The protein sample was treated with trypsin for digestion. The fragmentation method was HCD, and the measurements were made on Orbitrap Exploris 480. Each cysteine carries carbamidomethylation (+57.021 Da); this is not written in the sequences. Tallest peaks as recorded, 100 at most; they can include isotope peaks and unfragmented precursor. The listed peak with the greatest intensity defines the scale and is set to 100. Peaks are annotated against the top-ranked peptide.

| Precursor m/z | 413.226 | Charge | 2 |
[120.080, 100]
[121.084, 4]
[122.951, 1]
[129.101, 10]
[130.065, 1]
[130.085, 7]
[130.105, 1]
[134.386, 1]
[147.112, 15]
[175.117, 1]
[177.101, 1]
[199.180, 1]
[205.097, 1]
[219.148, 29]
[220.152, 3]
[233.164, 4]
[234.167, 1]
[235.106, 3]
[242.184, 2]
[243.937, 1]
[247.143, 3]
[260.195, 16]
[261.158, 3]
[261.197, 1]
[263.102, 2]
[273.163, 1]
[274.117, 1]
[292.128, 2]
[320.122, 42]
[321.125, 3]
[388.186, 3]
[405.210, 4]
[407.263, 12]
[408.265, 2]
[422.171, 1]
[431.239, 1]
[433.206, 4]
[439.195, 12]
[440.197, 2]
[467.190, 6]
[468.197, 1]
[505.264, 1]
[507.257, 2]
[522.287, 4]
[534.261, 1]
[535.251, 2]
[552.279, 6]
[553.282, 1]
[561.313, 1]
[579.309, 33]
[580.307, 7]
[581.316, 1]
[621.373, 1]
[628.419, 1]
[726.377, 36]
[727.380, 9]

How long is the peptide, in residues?
7 residues.

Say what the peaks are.
y1 +K at 147.112 | y2 +L at 260.195 | y3 +F at 407.263 | y4 +D at 522.287 | y5 +G at 579.309 | y6 +F at 726.377 | b2 +VF at 247.143 | y1-H2O at 129.101 | y1-NH3 at 130.085 | y2-H2O at 242.184 | y4-NH3 at 505.264 | a2 at 219.148 | int(FG-CO) at 177.101 | int(FG) at 205.097 | int(FL-CO) at 233.164 | int(DF-CO) at 235.106 | int(FL) at 261.158 | int(DF) at 263.102 | int(FGD) at 320.122 | int(GDFL) at 433.206 | int(FGDF) at 467.190 | imm(F) at 120.080 | imm(F) isotope at 121.084 | y1-H2O isotope at 130.105 | a2 isotope at 220.152 | int(FL-CO) isotope at 234.167 | y2 isotope at 261.197 | int(FGD) isotope at 321.125 | y3 isotope at 408.265 | int(FGDF) isotope at 468.197 | y6 isotope at 727.380

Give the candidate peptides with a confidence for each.
VFGDFLK
ID confidence: 0.99

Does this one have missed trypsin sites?
None were missed.

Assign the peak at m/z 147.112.
Identity of m/z 147.112: y1 - the last residue (K), charge 1+.

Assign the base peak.
The signal at m/z 120.080 corresponds to imm(F), namely the immonium ion of phenylalanine.

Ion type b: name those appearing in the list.
b2.